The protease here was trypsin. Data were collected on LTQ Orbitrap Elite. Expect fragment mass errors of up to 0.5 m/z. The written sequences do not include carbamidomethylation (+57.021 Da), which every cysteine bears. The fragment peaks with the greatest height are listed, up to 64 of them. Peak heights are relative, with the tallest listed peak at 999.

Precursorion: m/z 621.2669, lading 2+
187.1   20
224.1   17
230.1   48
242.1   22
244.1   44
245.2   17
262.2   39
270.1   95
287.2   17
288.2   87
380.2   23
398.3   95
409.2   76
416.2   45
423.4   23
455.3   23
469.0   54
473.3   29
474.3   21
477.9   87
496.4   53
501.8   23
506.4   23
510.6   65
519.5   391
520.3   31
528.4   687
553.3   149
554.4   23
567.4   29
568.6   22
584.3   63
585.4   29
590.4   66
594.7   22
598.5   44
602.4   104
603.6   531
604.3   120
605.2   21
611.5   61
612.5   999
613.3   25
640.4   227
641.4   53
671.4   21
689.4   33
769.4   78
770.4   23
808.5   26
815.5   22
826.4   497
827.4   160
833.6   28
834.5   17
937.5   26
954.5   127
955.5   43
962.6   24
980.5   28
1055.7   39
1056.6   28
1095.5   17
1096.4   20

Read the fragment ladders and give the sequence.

Neutral mass 1240.519 Da (precursor m/z 621.2669, 2+).

y-ion series, C-terminus onward, starting at 19.018 (water plus a proton):
y2 262.2: +243.2 = a mass that would fit D + K/Q, or E + N, or G + W, or R + S
y3 409.2: +147.0 = F
y4 496.4: +87.2 = S
y5 553.3: +56.9 = G
y6 640.4: +87.1 = S
y7 769.4: +129.0 = E
y8 826.4: +57.0 = G
y9 954.5: +128.1 = K/Q
The whole peptide (MH+) lies 287.0 above the last y ion, matching a mass that would fit M + R, or T + W

Stepping through the b ions from the N-terminus, beginning from a proton (1.007):
b ion 187.1: +186.1 = a mass that would fit W, or A + D, or E + G, or S + V
b ion 288.2: +101.1 = T
b ion 416.2: +128.0 = K/Q
b ion 473.3: +57.1 = G
b ion 602.4: +129.1 = E
b ion 689.4: +87.0 = S
b ion 980.5: +291.1 = a mass that would fit C(+57.02) + M, or K/Q + Y
b ion 1095.5: +115.0 = D
Between the last b ion and the whole peptide (MH+ - H2O): 128.0 = K/Q

These steps get as far as [186.1 Da]T(K/Q)GESGSFD(K/Q), leaving the gaps open.

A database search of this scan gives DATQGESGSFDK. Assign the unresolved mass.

186.1 Da is DA, whose residues add up to 186.064.
Total: 1240.521 Da calculated, 1240.519 Da from the precursor.

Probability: 99%
Ions assigned: precursor-H2O++ 612.5 | y10++ 528.4 | y8 826.4 | y10-H2O++ 519.5 | y6 640.4 | y8 M+1 827.4 | y5 553.3 | y9 954.5 | b6 602.4 | b3-H2O 270.1 | b4-H2O 398.3 | b3 288.2 | y9++ 477.9 | y7 769.4 | y3 409.2 | b6-H2O 584.3 | y6 M+1 641.4 | y4 496.4 | b4 416.2 | y2-H2O 244.1 | y9 M+1 955.5 | y2 262.2 | b7 689.4 | b5 473.3 | b10 980.5 | y8-H2O 808.5 | y9-NH3 937.5 | b5-H2O 455.3 | y7 M+1 770.4 | y5 M+1 554.4 | b9-H2O 815.5 | b2 187.1 | b11 1095.5